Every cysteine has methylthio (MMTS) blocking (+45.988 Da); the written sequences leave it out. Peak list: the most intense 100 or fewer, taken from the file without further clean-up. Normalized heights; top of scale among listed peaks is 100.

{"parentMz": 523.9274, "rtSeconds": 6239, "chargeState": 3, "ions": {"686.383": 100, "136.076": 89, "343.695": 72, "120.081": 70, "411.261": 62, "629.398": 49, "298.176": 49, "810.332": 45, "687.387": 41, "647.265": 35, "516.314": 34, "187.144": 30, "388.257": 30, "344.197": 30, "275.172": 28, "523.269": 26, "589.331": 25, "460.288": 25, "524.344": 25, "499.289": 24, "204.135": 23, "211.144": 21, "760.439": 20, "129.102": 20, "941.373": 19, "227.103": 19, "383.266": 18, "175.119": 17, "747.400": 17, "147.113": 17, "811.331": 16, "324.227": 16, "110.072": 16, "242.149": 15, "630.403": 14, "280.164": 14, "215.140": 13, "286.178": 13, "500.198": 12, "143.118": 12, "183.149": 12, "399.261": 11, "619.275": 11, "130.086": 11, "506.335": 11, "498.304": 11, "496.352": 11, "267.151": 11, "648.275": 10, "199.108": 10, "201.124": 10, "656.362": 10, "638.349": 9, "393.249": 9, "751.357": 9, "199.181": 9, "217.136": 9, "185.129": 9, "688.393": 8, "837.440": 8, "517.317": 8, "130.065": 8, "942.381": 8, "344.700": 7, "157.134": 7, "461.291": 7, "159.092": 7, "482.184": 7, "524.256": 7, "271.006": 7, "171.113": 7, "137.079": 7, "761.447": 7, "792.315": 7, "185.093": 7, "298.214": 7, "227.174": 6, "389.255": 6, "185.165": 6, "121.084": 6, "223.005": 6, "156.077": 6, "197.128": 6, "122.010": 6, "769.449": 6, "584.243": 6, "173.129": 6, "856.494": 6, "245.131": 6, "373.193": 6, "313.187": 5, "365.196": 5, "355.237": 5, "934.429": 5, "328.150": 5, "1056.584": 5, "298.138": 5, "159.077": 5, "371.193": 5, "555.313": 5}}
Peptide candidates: {"DPETGFYMLQLAGK": "near certain, 99%"}
Chemical formula: C71H108N16O22S; Precursor error: +3.7 ppm; Backbone bonds with an ion: 9 of 13; From protein: Epiplakin 1 (Eppk1, A0A8I6AHY5); Protein's organism: Rattus norvegicus; Measured neutral mass: 1568.760 Da; Residues whose order the peaks leave open: D1-G5
Identified fragments: F immonium (120.081), F immonium 13C (121.084), y1-H2O (129.102), y1-NH3 (130.086), Y immonium (136.076), Y immonium 13C (137.079), y1 (147.113), a2 (185.093), y2 (204.135), internal LAG (242.149), y3 (275.172), internal QLA (313.187), internal PET (328.150), internal LQL (355.237), internal MLQ (373.193), y4 (388.257), b5-H2O (482.184), y5-NH3 (499.289), b5 (500.198), y5 (516.314), y5 13C (517.317), a6 (619.275), y6 (629.398), y6 13C (630.403), b6 (647.265), y7 (760.439), y7 13C (761.447), b7-H2O (792.315), b7 (810.332), b7 13C (811.331), b8 (941.373), b8 13C (942.381)
Looks chimeric with: TIAIIAEGIPEALTR, 3+, precursor 523.31. Ions: y1 (175.119), b2 (215.140), b3 (286.178), b4 (399.261), y4 (460.288), y5 (589.331), y6 (686.383), b8 (769.449), y8 (856.494)

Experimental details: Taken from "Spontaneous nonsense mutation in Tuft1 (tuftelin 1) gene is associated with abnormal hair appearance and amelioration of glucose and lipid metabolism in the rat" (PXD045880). Sample organism: Rattus norvegicus. The sample: strain: BXH6 recombinant inbred; material: liver; genotype: wild type. Proteins were proteolysed with trypsin. Instrument and fragmentation method: Orbitrap Exploris 480, HCD.